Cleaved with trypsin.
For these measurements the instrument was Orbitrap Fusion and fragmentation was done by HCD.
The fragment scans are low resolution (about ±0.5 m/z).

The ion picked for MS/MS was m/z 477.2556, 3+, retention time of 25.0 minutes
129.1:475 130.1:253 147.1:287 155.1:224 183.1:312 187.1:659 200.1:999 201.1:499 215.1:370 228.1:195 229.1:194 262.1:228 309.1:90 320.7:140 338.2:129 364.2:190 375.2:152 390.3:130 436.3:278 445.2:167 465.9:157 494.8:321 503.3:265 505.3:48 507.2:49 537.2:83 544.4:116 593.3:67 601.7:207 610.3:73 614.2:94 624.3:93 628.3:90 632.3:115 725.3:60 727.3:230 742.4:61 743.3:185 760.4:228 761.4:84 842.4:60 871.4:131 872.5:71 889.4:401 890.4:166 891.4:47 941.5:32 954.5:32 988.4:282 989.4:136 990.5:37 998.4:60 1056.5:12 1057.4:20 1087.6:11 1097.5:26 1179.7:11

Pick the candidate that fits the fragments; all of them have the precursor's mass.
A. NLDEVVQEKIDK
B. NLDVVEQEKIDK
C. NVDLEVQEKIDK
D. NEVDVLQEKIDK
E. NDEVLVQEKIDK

Candidate B. Ion types: b and y; matched: 10 for A, 14 for B, 8 for C, 8 for D and 6 for E.

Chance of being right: 0.99
Matched peaks:
y1-H2O: 129.1
y1: 147.1
a2: 200.1
b2: 228.1
y2: 262.1
y3: 375.2
y7-H2O(2+): 436.3
y7(2+): 445.2
y8(2+): 494.8
y4: 503.3
y9(2+): 544.4
y10(2+): 601.7
y5-H2O: 614.2
y5: 632.3
y6-H2O: 742.4
y6: 760.4
y6 iso1: 761.4
y7-H2O: 871.4
y7-H2O iso1: 872.5
y7: 889.4
y7 iso1: 890.4
y8: 988.4
y8 iso1: 989.4
y9: 1087.6